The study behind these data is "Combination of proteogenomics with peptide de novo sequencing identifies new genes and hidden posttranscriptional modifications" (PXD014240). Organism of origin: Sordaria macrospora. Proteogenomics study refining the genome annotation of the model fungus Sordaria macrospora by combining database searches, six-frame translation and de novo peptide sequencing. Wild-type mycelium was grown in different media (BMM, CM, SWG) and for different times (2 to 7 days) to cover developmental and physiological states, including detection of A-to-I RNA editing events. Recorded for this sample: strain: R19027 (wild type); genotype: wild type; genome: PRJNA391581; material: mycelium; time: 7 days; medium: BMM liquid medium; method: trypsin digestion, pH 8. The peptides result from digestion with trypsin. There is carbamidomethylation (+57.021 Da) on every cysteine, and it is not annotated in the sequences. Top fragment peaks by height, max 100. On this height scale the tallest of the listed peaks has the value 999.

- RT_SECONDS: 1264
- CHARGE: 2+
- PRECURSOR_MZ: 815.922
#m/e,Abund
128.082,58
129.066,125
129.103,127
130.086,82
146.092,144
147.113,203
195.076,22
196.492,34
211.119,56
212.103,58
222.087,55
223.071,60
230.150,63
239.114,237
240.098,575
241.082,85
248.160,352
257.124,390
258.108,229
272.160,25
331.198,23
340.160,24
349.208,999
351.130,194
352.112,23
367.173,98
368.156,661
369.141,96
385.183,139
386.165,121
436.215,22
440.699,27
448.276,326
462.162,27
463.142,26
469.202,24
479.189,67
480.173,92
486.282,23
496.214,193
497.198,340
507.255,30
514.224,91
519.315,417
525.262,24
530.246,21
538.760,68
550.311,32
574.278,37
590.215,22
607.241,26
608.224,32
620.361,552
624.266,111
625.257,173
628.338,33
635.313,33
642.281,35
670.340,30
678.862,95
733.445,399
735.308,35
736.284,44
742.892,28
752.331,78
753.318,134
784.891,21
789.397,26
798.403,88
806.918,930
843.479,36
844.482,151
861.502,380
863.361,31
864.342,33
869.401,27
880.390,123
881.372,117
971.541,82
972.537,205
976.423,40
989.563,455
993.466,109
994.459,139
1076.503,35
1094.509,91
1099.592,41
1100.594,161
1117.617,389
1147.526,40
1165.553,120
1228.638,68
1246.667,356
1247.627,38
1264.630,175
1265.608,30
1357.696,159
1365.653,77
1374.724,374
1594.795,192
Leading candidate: QQQEQQQLTAVTTK
Probability: 99%
Modifications: none
Formula: C67H115N21O26
Theoretical neutral mass: 1629.8322 Da
Protein match: MPN domain-containing protein (SMACR_02111, A0A8S8ZKF6)
Location: 2070-2083
Observed mass: 1629.829 Da
Order not fixed by the main ion series: none
Labelled peaks: 129.103 = y1-18; 130.086 = y1-17; 147.113 = y1; 230.150 = y2-18; 239.114 = b2-18; 240.098 = b2-17; 248.160 = y2; 257.124 = b2; 258.108 = int QE; 272.160 = int TAV; 331.198 = y3-18; 349.208 = y3; 367.173 = b3-18; 368.156 = b3-17; 385.183 = b3; 386.165 = int QQE; 448.276 = y4; 486.282 = y9-18^2; 496.214 = b4-18; 497.198 = b4-17; 514.224 = b4; 519.315 = y5; 550.311 = y10-18^2; 620.361 = y6; 625.257 = b5-17; 642.281 = b5; 678.862 = y12-18^2; 733.445 = y7; 742.892 = y13-18^2; 752.331 = b6-18; 753.318 = b6-17; 806.918 = p-18^2; 844.482 = y8-17; 861.502 = y8; 880.390 = b7-18; 881.372 = b7-17; 972.537 = y9-17; 989.563 = y9; 993.466 = b8-18; 994.459 = b8-17; 1100.594 = y10-17; 1117.617 = y10; 1165.553 = b10-18; 1246.667 = y11; 1264.630 = b11-18; 1265.608 = b11-17; 1357.696 = y12-17; 1374.724 = y12